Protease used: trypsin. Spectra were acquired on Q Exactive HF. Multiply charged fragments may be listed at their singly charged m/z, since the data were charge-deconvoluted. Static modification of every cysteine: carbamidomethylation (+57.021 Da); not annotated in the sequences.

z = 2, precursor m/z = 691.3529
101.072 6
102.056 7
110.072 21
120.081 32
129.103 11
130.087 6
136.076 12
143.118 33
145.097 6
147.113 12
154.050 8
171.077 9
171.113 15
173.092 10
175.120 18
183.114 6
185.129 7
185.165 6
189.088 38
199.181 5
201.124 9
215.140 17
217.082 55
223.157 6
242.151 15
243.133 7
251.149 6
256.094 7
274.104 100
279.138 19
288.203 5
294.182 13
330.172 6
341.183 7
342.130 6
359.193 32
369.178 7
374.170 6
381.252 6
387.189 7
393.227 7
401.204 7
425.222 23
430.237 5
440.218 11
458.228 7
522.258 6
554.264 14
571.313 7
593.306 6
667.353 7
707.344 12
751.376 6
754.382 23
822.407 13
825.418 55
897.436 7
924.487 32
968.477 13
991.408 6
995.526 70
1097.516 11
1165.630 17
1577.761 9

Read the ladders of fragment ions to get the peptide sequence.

Precursor at m/z 691.3529 and 2+, hence neutral mass 1380.691 Da.

y ladder from the C-terminus, baseline water + proton = 19.018:
y1 147.113: +128.095 = K
y2 294.182: +147.069 = F
y3 425.222: +131.040 = M
y4 554.264: +129.042 = E
y5 667.353: +113.089 = L/I
y6 754.382: +87.029 = S
y7 825.418: +71.036 = A
y8 924.487: +99.069 = V
y9 995.526: +71.039 = A
y11 1165.630: +170.104 = a mass that would fit A + V, or G + L/I
Delta mass, final y ion to intact peptide (MH+): 216.07 = a mass that would fit D + T, or E + S

b-ion ladder, read starting at the N-terminus, from a single proton (1.007):
b2 217.082: +216.075 = a mass that would fit D + T, or E + S
b3 274.104: +57.022 = G
b4 387.189: +113.085 = L/I
b5 458.228: +71.039 = A

Putting the steps together: {216.075}GLAVASLEMFK. This is not a full sequence. L is written for L/I.

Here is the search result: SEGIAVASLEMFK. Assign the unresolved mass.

216.075 Da is SE, whose residues add up to 216.075.
The peptide's calculated mass is 1380.696 Da.

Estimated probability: 99%
Peak annotations: Imm-E = 102.056 | Imm-F = 120.081 | y1-18 = 129.103 | y1-17 = 130.087 | GI-28 internal = 143.118 | y1 = 147.113 | GI internal = 171.113 | SL-18 internal = 183.114 | IA internal = 185.129 | a2 = 189.088 | SL internal = 201.124 | LE-28 internal = 215.140 | b2 = 217.082 | GIA internal = 242.151 | LE internal = 243.133 | b3-18 = 256.094 | b3 = 274.104 | y2 = 294.182 | a4 = 359.193 | b4-18 = 369.178 | b4 = 387.189 | ASLE internal = 401.204 | y3 = 425.222 | b5-18 = 440.218 | b5 = 458.228 | y4 = 554.264 | y5 = 667.353 | y6 = 754.382 | y7 = 825.418 | y8 = 924.487 | y9 = 995.526 | y11 = 1165.630